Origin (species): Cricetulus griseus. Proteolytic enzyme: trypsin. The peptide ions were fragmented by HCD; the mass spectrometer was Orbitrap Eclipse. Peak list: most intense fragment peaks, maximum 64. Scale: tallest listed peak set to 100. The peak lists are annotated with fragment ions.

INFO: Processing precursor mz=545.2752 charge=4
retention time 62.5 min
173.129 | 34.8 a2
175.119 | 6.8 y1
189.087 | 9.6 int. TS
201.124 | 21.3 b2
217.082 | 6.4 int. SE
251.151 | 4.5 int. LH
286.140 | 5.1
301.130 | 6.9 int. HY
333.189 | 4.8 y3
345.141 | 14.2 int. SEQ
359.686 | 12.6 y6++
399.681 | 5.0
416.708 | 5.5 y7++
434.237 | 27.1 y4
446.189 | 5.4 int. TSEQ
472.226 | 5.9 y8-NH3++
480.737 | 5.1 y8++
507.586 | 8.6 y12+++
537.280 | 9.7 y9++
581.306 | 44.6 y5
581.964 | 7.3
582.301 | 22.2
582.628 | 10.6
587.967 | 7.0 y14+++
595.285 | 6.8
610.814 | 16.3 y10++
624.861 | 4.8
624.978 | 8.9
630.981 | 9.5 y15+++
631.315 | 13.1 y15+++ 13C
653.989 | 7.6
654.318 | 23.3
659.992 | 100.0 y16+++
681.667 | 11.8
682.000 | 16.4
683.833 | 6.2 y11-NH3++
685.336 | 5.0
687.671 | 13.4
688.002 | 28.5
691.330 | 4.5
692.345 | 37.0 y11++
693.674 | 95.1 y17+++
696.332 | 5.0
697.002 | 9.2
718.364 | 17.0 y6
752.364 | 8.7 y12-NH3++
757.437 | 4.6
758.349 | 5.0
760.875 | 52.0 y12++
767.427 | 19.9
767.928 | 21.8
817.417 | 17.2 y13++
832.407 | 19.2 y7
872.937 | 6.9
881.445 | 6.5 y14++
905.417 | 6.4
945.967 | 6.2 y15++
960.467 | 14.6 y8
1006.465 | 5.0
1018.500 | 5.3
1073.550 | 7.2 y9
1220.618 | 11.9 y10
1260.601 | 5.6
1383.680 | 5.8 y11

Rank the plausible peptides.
{"VTSEQLHYFIQNHFTSAR": 0.99}

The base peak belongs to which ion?
m/z 659.992: y16+++, the last 16 residues (SEQLHYFIQNHFTSAR), charge 3+.

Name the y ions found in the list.
y1, y3, y4, y5, y6, y7, y8, y9, y10, y11, y12, y13, y14, y15, y16 and y17.